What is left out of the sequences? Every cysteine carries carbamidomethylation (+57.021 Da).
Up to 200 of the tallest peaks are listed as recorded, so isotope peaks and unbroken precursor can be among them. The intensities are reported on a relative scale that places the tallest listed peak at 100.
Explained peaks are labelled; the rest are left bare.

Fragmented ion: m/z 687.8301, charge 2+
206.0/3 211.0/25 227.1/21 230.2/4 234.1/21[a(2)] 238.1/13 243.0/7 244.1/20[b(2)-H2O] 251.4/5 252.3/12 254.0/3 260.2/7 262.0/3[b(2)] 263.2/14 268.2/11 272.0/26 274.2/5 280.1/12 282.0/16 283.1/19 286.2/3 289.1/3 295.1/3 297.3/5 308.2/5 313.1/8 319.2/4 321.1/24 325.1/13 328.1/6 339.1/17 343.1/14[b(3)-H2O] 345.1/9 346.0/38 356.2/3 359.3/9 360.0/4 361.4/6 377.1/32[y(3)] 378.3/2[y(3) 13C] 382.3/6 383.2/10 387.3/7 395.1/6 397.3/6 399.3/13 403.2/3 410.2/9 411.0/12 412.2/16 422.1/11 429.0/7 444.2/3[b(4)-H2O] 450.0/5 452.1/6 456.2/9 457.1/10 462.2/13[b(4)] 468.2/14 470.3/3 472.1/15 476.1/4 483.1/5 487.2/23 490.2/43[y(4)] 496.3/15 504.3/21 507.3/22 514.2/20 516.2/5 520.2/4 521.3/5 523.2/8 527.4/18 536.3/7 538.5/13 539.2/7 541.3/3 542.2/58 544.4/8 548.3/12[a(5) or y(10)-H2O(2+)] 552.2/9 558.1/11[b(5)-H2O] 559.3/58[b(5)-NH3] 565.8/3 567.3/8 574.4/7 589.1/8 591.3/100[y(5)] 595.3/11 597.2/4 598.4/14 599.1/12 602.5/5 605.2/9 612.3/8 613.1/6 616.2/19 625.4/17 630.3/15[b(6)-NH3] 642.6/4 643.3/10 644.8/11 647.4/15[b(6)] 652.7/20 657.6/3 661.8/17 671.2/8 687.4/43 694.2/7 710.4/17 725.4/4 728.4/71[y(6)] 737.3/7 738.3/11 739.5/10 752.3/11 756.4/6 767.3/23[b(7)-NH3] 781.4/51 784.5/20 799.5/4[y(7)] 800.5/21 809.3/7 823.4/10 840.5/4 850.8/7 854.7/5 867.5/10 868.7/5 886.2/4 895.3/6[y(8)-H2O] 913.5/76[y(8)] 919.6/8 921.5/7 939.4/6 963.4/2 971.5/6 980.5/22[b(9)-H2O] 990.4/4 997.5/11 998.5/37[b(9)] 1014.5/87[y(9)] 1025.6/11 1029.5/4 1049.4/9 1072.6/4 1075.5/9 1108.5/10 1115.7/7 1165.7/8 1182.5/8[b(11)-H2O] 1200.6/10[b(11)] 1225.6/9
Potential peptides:
1. CTVTNAHTISDR, almost certain, 99%
Calculated mass: 1373.6358 Da
Precursor mass error: +7.2 ppm
Share of listed intensity explained: 34%
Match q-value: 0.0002
Order taken from the database: C1-T2, S10-D11

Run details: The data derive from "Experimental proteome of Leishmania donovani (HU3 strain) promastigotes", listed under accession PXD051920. Sample from Leishmania donovani. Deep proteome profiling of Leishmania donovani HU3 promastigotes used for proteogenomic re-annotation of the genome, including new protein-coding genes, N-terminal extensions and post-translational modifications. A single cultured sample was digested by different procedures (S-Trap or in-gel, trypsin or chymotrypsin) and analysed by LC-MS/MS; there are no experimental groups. Recorded for this sample: strain: HU3; material: promastigote cells; time: mid-logarithmic growth phase; medium: RPMI with 10% fetal bovine serum and hemin. Proteolytic enzyme: trypsin. Data acquired on LTQ Orbitrap Velos. Fragment masses are of low resolution, good to about 0.5 m/z.